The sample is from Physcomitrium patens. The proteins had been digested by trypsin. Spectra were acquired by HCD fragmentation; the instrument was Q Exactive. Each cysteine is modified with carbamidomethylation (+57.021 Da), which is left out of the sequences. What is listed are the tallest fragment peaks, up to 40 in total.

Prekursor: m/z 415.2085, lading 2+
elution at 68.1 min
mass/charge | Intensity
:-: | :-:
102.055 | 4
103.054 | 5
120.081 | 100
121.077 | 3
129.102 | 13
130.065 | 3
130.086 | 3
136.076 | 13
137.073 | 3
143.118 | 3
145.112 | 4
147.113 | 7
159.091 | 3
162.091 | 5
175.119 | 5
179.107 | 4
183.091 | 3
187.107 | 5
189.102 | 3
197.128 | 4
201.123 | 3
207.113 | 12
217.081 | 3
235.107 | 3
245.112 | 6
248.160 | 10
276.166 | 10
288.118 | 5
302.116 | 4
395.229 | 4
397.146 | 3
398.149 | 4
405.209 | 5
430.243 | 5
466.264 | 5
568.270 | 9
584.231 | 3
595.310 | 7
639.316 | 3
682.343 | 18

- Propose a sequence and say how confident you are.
  FSEAFTK, probability 99%

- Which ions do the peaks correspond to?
  y1 +K	147.113
y2 +T	248.160
y3 +F	395.229
y4 +A	466.264
y5 +E	595.310
y6 +S	682.343
b2 +FS	235.107
y1-H2O	129.102
y1-NH3	130.086
a2	207.113
internal SE	217.081
internal SEA	288.118
Imm-E	102.055
Imm-F	120.081

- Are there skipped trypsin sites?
  Zero missed sites.